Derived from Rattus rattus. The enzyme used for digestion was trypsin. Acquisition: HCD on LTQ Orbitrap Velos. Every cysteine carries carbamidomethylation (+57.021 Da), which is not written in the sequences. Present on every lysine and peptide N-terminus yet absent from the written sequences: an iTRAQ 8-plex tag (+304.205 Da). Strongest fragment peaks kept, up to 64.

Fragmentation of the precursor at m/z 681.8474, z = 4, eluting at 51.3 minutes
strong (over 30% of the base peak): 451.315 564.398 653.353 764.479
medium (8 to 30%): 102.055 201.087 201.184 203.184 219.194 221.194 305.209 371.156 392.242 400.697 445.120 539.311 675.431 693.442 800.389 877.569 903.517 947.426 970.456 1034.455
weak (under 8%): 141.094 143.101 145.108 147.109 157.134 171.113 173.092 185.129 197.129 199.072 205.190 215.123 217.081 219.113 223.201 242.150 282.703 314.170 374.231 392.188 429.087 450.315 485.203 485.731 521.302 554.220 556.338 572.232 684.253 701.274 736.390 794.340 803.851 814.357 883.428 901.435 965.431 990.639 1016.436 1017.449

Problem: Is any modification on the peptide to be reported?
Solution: Yes, the peptide is modified: oxidation on M4 and oxidation on M5.

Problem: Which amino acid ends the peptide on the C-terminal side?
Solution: K, that is, lysine.

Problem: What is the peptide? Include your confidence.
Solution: SFNM[+15.9949]M[+15.9949]SPTGDNSELLAEIK, confident

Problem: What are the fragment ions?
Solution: 102.055 Imm-E; 157.134 int(LA-CO); 173.092 int(AE-CO); 185.129 int(LA); 199.072 int(SE-H2O); 201.087 int(AE); 217.081 int(SE); 282.703 y2²⁺; 305.209 intact tag; 314.170 int(LAE); 371.156 int(PTGD); 374.231 y4-NH3²⁺; 392.242 b1; 451.315 y1; 485.203 int(PTGDN); 521.302 b2-H2O; 539.311 b2; 564.398 y2; 572.232 int(PTGDNS); 653.353 b3; 675.431 y3-H2O; 693.442 y3; 736.390 b4-CH4SO; 764.479 y4; 800.389 b4; 877.569 y5; 883.428 b5-CH4SO; 947.426 b5; 970.456 b6-CH4SO; 990.639 y6; 1016.436 b6-H2O; 1017.449 b6-H2O isotope; 1034.455 b6

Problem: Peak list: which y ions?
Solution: y1, y2, y3, y4, y5 and y6.

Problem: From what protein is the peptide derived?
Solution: Espin (Espn, Q63618, Rattus norvegicus), residues 626 to 644.